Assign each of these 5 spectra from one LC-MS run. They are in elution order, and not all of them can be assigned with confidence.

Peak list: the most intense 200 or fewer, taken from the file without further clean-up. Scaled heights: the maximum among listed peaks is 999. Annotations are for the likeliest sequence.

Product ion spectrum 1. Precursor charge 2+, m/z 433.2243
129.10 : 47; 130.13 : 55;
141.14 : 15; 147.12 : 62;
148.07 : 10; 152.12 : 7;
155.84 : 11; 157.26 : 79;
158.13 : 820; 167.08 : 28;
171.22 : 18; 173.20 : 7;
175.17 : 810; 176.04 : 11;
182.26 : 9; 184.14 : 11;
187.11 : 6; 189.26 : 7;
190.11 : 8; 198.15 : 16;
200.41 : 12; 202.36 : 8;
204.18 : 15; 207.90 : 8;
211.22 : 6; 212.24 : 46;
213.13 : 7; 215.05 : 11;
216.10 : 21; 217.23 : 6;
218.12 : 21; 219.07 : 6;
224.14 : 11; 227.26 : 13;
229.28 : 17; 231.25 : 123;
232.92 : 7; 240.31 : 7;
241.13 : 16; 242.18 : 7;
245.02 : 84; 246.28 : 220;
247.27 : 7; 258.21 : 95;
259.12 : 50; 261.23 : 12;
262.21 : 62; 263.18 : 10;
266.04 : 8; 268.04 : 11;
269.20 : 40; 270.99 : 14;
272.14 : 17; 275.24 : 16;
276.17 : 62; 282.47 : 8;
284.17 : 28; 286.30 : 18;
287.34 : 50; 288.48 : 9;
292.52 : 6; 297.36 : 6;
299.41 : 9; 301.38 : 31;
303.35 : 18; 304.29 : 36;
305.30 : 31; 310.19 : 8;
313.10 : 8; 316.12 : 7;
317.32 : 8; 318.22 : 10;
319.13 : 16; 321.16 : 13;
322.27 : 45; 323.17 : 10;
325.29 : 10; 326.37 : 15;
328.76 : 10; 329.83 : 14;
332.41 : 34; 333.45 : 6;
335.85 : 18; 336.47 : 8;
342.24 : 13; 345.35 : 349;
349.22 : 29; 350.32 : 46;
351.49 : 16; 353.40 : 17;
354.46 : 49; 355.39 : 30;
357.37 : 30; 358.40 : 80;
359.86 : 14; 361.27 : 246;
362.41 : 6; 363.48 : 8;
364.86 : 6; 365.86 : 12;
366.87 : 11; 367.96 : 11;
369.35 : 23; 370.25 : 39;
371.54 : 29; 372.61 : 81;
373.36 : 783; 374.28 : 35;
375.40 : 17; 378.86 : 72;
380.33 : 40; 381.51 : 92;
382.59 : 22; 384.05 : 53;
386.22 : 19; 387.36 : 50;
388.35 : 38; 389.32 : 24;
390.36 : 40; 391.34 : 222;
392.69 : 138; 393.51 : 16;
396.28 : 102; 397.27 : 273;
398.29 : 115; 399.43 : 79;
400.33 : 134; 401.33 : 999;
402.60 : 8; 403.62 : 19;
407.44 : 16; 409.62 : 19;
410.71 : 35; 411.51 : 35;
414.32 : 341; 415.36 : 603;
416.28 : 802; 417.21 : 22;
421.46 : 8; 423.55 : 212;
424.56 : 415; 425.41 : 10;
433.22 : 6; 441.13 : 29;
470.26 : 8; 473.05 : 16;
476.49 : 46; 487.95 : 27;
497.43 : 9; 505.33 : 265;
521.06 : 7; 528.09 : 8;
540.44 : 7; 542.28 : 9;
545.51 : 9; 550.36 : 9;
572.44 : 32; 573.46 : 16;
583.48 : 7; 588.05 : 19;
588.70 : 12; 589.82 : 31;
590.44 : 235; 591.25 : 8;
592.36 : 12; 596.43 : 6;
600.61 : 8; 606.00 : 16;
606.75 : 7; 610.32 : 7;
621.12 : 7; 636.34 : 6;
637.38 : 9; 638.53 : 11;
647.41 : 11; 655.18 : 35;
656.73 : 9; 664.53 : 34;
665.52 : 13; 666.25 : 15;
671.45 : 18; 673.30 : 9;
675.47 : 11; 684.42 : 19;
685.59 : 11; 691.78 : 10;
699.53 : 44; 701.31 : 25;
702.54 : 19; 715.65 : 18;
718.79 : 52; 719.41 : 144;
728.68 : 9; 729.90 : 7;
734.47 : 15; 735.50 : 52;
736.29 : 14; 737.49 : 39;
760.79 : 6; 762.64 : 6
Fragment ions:
b3-NH3 373.36
precursor-H2O^2+ 424.56
b4 505.33
y3 361.27
y5 590.44
b6 719.41
b2-H2O 258.21
b2 276.17
y1 147.12
y1-NH3 130.13
y4 476.49
b3 390.36
b3-NH3 iso1 374.28
y5-H2O 572.44
y5-H2O iso1 573.46
y5 iso1 591.25
y3 iso1 362.41
Candidates, best first:
- M[Oxidation]KNDTLK - 0.80
- other - 0.20

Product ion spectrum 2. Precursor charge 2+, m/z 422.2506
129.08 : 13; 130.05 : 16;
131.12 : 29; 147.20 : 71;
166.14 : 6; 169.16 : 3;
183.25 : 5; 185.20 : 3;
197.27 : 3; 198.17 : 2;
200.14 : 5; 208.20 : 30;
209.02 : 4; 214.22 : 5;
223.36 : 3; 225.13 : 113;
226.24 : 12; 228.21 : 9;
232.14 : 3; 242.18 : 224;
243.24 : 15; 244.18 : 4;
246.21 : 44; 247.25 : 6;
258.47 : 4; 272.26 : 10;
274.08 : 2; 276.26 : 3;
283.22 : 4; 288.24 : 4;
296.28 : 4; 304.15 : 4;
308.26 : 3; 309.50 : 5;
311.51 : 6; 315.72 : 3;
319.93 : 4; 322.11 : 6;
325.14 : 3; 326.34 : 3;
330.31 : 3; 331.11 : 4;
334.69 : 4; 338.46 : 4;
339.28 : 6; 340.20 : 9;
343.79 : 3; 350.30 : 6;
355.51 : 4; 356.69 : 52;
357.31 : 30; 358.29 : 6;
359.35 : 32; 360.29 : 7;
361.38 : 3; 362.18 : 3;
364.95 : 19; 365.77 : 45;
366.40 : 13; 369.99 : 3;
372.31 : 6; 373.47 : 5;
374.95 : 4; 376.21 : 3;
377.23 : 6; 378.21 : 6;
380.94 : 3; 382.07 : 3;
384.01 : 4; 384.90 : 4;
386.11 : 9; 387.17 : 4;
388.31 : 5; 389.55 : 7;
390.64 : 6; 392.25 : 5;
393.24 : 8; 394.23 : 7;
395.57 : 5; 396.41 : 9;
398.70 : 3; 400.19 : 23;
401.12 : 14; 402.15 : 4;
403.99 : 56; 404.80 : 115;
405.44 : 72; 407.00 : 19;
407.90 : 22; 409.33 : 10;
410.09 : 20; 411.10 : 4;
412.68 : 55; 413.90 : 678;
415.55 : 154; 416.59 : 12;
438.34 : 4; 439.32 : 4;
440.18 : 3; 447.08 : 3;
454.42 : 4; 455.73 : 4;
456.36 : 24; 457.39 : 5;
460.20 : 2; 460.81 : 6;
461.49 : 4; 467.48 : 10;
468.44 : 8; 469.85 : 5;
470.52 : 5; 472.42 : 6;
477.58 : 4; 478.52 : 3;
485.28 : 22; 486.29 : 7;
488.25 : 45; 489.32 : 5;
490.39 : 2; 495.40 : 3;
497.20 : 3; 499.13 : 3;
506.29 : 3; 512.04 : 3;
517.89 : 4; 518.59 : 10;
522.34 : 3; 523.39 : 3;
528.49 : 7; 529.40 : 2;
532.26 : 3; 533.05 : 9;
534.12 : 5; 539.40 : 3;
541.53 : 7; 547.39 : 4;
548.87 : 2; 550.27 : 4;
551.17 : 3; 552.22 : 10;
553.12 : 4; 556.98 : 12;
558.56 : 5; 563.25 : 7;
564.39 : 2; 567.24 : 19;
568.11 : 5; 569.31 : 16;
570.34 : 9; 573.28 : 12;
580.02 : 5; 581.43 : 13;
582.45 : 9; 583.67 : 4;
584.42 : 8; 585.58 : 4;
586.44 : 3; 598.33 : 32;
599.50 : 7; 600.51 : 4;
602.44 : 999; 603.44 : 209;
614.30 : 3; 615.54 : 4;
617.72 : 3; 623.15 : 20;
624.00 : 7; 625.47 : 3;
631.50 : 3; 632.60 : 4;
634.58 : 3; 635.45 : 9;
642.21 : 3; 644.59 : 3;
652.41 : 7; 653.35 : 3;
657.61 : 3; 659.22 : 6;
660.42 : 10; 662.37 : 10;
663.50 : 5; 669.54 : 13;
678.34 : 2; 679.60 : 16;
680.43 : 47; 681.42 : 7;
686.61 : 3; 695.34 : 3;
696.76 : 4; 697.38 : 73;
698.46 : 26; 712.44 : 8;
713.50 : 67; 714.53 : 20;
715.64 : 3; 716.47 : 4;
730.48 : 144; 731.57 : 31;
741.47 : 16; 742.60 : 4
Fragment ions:
y5 602.44
b2 242.18
y5 iso1 603.44
y6 730.48
b2-NH3 225.13
b6 697.38
y1 147.20
y6-NH3 713.50
b6-NH3 680.43
y6^2+ 365.77
y2 246.21
y3 359.35
b5 598.33
y6 iso1 731.57
b6 iso1 698.46
b4 485.28
y6-NH3 iso1 714.53
b6-NH3 iso1 681.42
y3 iso1 360.29
b4 iso1 486.29
b5 iso1 599.50
Candidates, best first:
- LQNELVK - 0.95
Molecular formula: C37H66N10O12
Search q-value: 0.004

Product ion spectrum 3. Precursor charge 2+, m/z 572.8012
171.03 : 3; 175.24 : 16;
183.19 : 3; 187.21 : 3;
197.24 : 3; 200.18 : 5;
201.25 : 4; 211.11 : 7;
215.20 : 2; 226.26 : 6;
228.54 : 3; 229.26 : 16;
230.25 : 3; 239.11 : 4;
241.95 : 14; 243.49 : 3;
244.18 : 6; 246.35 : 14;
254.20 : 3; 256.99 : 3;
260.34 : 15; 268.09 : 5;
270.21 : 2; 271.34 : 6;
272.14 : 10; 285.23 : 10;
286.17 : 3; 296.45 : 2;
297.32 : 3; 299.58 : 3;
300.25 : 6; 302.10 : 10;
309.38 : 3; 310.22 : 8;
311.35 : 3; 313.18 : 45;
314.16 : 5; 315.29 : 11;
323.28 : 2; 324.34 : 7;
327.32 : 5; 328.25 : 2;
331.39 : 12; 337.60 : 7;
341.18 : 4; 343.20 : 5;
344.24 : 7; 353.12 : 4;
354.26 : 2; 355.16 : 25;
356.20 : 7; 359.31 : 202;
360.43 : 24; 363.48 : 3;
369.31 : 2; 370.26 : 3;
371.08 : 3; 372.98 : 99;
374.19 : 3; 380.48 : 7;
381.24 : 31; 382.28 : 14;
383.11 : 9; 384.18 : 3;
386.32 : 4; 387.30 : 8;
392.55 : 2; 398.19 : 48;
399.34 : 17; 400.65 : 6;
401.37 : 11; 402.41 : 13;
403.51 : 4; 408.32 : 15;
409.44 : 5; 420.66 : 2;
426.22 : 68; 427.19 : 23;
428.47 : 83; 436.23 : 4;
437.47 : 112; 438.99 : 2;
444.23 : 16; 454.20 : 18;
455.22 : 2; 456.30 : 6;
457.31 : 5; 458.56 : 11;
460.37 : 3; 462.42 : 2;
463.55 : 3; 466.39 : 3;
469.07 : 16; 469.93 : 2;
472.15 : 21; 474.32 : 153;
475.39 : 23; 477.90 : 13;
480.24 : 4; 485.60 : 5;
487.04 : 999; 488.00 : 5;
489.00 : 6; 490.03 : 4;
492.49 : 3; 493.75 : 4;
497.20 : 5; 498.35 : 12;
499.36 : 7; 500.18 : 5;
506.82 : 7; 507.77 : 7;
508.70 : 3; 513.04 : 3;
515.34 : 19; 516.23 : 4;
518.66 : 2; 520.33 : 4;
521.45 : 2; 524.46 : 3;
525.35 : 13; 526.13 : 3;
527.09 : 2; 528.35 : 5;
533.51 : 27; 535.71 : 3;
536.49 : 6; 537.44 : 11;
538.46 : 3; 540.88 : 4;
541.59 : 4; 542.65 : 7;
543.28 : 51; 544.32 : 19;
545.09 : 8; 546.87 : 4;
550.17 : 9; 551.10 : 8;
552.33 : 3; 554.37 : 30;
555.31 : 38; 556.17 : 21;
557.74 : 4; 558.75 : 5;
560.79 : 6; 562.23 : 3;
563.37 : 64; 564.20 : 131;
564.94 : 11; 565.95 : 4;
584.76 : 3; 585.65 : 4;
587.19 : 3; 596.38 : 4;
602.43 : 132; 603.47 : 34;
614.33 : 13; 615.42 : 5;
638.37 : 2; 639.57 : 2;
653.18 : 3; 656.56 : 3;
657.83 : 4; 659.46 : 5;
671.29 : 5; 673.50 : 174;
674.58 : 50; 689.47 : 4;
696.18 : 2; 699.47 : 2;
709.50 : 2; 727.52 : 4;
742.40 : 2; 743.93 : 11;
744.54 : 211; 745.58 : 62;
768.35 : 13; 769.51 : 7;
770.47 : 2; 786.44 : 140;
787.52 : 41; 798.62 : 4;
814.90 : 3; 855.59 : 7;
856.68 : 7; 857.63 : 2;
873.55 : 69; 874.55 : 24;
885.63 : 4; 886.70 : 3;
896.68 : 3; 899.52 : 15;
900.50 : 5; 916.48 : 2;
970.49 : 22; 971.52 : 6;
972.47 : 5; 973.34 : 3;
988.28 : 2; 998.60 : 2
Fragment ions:
y9^2+ 487.04
y7 744.54
y3 359.31
y6 673.50
y4 474.32
b8 786.44
y5 602.43
y8^2+ 437.47
y7^2+ 372.98
y8-H2O^2+ 428.47
y8 873.55
y7 iso1 745.58
b6 543.28
y6 iso1 674.58
b8 iso1 787.52
y5 iso1 603.47
y8 iso1 874.55
y3 iso1 360.43
y4 iso1 475.39
b10 970.49
b5 472.15
b6 iso1 544.32
b10 iso1 971.52
Candidates, best first:
- GDVEAAKDIAR - 0.99
Molecular formula: C47H81N15O18
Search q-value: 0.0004

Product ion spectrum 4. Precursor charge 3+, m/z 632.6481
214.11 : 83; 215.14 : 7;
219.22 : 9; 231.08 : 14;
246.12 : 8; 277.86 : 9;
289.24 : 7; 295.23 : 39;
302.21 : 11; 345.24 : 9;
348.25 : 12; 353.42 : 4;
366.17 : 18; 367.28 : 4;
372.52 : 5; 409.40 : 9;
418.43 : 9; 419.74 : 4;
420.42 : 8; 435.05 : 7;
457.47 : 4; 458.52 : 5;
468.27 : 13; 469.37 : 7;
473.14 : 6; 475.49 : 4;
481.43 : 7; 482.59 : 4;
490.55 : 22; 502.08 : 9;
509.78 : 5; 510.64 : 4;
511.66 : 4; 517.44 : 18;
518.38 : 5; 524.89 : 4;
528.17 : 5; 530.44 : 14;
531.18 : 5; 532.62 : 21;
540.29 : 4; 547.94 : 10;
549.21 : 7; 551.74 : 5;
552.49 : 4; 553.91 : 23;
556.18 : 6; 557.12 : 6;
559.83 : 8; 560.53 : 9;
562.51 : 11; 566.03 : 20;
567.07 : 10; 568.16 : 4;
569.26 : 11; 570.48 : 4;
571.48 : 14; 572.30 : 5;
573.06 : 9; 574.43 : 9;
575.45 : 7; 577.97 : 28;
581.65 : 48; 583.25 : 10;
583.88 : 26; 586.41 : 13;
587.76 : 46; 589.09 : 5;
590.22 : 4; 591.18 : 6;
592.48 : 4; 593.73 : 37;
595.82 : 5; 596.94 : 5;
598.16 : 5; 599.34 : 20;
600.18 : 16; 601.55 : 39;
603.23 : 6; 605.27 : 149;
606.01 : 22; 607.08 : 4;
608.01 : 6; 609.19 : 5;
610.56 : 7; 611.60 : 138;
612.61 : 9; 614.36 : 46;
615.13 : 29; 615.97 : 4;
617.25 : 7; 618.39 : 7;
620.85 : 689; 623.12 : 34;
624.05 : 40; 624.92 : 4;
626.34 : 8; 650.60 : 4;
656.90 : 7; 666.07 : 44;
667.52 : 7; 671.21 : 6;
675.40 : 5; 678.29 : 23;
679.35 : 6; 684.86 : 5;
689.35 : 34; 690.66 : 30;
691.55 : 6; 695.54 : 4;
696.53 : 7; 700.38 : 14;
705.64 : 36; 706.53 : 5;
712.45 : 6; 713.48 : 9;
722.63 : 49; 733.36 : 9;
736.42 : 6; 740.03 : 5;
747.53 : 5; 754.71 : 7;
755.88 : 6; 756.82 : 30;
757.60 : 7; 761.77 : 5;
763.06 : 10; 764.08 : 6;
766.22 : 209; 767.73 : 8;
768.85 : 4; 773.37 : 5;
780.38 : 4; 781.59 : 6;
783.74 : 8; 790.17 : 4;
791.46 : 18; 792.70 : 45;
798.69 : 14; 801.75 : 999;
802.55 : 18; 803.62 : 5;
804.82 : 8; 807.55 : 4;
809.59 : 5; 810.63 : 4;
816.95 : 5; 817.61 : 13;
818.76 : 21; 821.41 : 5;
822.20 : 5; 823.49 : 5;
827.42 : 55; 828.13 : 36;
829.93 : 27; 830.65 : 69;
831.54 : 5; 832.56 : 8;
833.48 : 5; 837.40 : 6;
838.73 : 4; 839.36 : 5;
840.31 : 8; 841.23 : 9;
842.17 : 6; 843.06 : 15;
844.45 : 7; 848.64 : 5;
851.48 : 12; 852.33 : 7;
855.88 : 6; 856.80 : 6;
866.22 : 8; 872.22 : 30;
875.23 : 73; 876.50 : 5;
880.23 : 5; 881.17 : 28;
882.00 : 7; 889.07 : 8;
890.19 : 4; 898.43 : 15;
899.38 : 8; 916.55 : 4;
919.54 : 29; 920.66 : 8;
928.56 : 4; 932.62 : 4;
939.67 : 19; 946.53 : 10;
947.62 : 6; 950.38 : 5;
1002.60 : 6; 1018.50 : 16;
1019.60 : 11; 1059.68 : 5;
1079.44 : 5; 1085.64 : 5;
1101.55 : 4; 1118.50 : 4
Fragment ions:
y16^2+ 801.75
b7 or y15^2+ 766.22
y14^2+ 722.63
y6-H2O 614.36
y13^2+ 666.07
y12^2+ 601.55
b2 295.23
y7 689.35
Candidates, best first:
- FM[Oxidation]ASIEAALEKGDVEAAK - 0.90
Molecular formula: C82H134N20O29S
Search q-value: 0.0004

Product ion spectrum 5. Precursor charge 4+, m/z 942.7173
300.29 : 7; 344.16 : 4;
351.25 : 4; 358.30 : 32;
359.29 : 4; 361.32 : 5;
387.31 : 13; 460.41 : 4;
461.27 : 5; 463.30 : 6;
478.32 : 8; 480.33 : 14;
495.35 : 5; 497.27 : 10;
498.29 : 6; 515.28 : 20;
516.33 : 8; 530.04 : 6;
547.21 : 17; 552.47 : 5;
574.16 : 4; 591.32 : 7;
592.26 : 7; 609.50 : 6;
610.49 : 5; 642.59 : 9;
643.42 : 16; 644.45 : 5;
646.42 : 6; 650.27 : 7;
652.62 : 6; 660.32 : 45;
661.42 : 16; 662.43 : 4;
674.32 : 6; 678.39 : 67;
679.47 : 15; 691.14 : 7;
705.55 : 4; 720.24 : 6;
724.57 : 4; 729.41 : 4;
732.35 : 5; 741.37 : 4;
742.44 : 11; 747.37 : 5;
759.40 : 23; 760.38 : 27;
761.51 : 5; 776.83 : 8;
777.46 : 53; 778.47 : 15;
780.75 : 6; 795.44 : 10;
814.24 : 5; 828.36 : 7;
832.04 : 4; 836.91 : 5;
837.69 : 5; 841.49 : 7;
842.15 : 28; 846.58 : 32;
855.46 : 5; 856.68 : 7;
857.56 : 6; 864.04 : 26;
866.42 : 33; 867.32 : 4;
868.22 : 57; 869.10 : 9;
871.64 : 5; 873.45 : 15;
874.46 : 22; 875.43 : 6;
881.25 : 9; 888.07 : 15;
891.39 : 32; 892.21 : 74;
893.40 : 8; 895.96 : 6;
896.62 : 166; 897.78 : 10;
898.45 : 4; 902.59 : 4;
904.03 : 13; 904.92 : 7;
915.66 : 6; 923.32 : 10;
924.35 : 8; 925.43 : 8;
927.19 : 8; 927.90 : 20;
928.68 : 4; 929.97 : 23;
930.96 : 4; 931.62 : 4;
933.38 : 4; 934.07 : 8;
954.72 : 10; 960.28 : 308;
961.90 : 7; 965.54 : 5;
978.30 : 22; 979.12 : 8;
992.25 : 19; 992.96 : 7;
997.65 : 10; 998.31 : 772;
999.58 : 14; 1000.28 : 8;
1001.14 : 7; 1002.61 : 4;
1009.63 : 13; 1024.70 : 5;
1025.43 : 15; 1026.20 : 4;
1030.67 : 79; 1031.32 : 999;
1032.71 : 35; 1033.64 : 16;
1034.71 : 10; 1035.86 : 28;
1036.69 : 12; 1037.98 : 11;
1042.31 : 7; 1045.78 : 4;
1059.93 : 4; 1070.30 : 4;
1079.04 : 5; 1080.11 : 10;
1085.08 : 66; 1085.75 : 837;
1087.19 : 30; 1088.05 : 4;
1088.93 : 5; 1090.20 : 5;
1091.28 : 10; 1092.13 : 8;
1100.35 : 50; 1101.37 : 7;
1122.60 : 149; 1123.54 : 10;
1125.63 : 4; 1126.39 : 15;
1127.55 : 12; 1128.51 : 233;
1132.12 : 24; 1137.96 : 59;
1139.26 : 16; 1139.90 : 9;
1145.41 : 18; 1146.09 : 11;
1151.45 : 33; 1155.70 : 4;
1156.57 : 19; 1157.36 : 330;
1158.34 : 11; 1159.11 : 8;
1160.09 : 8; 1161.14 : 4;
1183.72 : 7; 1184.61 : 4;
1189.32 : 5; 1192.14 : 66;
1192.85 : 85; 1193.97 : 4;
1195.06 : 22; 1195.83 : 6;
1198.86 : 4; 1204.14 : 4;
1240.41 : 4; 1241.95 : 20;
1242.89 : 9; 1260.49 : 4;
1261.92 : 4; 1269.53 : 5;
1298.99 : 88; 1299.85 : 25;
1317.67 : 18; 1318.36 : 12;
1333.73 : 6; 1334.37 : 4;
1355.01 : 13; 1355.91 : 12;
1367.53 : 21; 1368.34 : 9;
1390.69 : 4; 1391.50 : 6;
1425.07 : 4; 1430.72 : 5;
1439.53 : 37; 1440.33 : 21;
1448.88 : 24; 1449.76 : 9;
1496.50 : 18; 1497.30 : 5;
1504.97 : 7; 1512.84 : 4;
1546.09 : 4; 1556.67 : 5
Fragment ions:
y28^3+ 1031.32
y27^3+ 998.31
y26^3+ 960.28
y23^2+ 1298.99
b6 678.39
y21^2+ 1192.14
b7 777.46
y19^2+ 1100.35
b6-H2O 660.32
y26^2+ 1439.53
y23^3+ 866.42
y7 846.58
b8 891.39
y3 358.30
y18^2+ 1035.86
b7-NH3 760.38
b7-H2O 759.40
y17^2+ 978.30
b8-NH3 874.46
y22^2+ 1241.95
b5 515.28
b6-H2O iso1 661.42
b6 iso1 679.47
b7 iso1 778.47
b5 iso1 516.33
b8-NH3 iso1 875.43
b7-NH3 iso1 761.51
y3 iso1 359.29
Candidates, best first:
- GELSQYVNPAINVAIEDGHVTLTENEKEMIDNPK - 0.99
Molecular formula: C162H259N43O58S
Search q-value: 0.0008

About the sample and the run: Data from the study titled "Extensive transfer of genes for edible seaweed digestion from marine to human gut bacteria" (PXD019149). Sample: Bacteroides thetaiotaomicron. Bacteroides thetaiotaomicron strain 3731 was grown on seaweed-derived carrageenan or galactose as the sole carbon source, in triplicate. Soluble, secreted and membrane proteomes were enriched and analysed by LC-MS/MS to find proteins used in seaweed polysaccharide degradation. Experimental condition: strain: 3731. The sample was digested using trypsin. Acquired on LTQ Orbitrap Classic with CID. Fragment tolerance: 0.5 m/z.